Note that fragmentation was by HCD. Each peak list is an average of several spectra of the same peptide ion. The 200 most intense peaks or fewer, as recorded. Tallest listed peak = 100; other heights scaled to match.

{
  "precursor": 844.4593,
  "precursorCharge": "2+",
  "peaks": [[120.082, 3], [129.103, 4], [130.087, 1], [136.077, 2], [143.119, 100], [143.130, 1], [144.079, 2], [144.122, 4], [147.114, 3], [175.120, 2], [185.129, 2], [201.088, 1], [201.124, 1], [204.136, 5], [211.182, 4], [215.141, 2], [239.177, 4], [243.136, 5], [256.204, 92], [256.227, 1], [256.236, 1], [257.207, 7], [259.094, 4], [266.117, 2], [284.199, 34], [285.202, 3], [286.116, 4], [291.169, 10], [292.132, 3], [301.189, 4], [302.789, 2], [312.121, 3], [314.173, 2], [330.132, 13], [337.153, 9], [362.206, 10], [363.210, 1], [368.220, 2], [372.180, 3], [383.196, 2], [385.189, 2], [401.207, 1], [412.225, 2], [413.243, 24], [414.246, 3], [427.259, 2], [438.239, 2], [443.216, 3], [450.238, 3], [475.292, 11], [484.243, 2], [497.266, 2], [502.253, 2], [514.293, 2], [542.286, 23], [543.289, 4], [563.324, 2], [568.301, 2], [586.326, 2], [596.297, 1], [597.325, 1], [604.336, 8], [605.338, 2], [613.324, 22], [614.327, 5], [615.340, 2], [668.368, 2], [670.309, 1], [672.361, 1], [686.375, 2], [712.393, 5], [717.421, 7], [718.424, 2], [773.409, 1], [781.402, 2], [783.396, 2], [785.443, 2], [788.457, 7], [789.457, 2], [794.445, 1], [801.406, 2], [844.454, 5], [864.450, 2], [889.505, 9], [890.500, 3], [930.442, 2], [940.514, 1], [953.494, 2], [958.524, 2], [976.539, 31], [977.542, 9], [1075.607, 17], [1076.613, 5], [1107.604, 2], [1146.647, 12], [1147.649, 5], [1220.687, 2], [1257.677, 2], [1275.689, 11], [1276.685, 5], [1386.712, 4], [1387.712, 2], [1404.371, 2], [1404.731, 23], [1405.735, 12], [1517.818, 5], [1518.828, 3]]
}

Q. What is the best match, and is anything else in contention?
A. (cam)-ILEEAVSTALELASGK (firm)

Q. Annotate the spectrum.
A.
| m/z | ion |
|---|---|
| 129.103 | y(1)-H2O |
| 130.087 | y(1)-NH3 |
| 143.119 | a(1) |
| 144.122 | a(1) 13C |
| 147.114 | y(1) |
| 185.129 | int(AL) |
| 201.088 | int(EA) |
| 204.136 | y(2) |
| 215.141 | int(LE-CO) |
| 243.136 | int(LE) |
| 256.204 | a(2) |
| 257.207 | a(2) 13C |
| 259.094 | int(EE) |
| 284.199 | b(2) |
| 285.202 | b(2) 13C |
| 291.169 | y(3) |
| 312.121 | int(EEA-H2O) |
| 314.173 | int(ALE) |
| 330.132 | int(EEA) |
| 362.206 | y(4) |
| 363.210 | y(4) 13C |
| 372.180 | int(LEE) |
| 401.207 | int(ELAS) |
| 413.243 | b(3) |
| 414.246 | b(3) 13C |
| 427.259 | int(ALEL) |
| 443.216 | int(LEEA) |
| 475.292 | y(5) |
| 514.293 | a(4) |
| 542.286 | b(4) |
| 543.289 | b(4) 13C |
| 586.326 | y(6)-H2O |
| 604.336 | y(6) |
| 605.338 | y(6) 13C |
| 613.324 | b(5) |
| 614.327 | b(5) 13C |
| 615.340 | b(5) 13C2 |
| 712.393 | b(6) |
| 717.421 | y(7) |
| 718.424 | y(7) 13C |
| 788.457 | y(8) |
| 789.457 | y(8) 13C |
| 844.454 | prec^2 |
| 889.505 | y(9) |
| 890.500 | y(9) 13C |
| 953.494 | b(9)-H2O |
| 958.524 | y(10)-H2O |
| 976.539 | y(10) |
| 977.542 | y(10) 13C |
| 1075.607 | y(11) |
| 1076.613 | y(11) 13C |
| 1146.647 | y(12) |
| 1147.649 | y(12) 13C |
| 1257.677 | y(13)-H2O |
| 1275.689 | y(13) |
| 1276.685 | y(13) 13C |
| 1386.712 | y(14)-H2O |
| 1387.712 | y(14)-H2O 13C |
| 1404.731 | y(14) |
| 1405.735 | y(14) 13C |
| 1517.818 | y(15) |
| 1518.828 | y(15) 13C |

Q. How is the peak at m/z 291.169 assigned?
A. m/z 291.169 is identified as y(3), representing the last 3 residues (SGK), charge 1+.

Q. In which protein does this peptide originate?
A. Metalloprotease PmbA (pmbA, P0AFK0), residues 17 to 32.

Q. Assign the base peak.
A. Assignment for m/z 143.119: a(1), i.e. the first residue (I), charge 1+, minus CO.

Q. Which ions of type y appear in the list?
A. y1, y2, y3, y4, y5, y6, y7, y8, y9, y10, y11, y12, y13, y14 and y15.